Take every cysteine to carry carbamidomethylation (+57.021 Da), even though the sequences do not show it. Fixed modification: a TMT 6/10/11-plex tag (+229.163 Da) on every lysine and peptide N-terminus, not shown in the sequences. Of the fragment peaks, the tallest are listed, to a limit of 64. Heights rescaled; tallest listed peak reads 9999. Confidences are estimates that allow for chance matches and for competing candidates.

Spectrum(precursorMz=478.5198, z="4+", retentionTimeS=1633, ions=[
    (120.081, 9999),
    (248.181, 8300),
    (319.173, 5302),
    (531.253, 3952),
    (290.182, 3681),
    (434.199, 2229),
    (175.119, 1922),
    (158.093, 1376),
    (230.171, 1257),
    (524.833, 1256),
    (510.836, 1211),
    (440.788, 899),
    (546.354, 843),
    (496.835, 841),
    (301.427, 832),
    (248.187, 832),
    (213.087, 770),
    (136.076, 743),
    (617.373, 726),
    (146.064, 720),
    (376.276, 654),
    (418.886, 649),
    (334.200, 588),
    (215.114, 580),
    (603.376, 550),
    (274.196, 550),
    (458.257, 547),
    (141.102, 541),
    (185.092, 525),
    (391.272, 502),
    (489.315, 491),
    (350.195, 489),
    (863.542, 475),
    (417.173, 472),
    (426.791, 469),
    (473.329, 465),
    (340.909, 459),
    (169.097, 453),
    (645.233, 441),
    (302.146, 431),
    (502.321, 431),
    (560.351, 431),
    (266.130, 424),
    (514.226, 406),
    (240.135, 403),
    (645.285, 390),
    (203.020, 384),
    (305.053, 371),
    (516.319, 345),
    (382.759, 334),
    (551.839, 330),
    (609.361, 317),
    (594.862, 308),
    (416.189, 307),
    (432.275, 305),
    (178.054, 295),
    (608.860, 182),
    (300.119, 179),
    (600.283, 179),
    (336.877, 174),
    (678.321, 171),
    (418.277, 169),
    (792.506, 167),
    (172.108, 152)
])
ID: RRPAVAPAANFPDSGR (high, 99%)
Mods: only the fixed ones; Formula: C80[13C]4H136N27[15N]O23; Error: +3.3 ppm; Bond coverage: 9 of 15; From protein: Tubulin polyglutamylase complex subunit 1 (Tpgs1, Q99MS8); Location: 19-34; Protein's organism: Mus musculus; Residues the ladder does not order: R1-A6, S14-G15
Interpreted peaks:
  120.081 immonium F
  141.102 PA-CO internal
  158.093 y1-NH3
  169.097 PA internal
  175.119 y1
  185.092 PD-CO internal
  213.087 PD internal
  215.114 y2-NH3
  230.171 cleaved tag
  240.135 APA internal
  266.130 y5++
  300.119 PDS internal
  302.146 y3-NH3
  319.173 y3
  416.189 y4-H2O
  417.173 y4-NH3
  432.275 b6-NH3++
  434.199 y4
  440.788 b6++
  489.315 b7++
  514.226 y5-NH3
  516.319 b8-NH3++
  524.833 b8++
  531.253 y5
  551.839 b9-NH3++
  560.351 b9++
  608.860 b10-NH3++
  617.373 b10++
  678.321 y6
  792.506 b5-NH3
  863.542 b6-NH3

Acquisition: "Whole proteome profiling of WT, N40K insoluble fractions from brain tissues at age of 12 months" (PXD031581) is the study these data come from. The sample was sourced from Mus musculus. Insoluble proteome of hippocampus from 12-month-old wild-type and N40K transgenic mice (splicing-related Alzheimer's disease model) was profiled to find protein changes in insoluble fractions. Samples were TMT-multiplexed and fractionated by basic pH reverse-phase chromatography before LC-MS/MS. Conditions of this sample: run type: fraction series; material: hippocampus; time: 12 months of age; extract: RIPA-insoluble fraction (8 M urea, 2% SDS); tmt mix: wild type and N40K transgenic; fraction: 35. Proteins were cut into peptides with trypsin. Note that the data were acquired on Q Exactive HF with HCD fragmentation.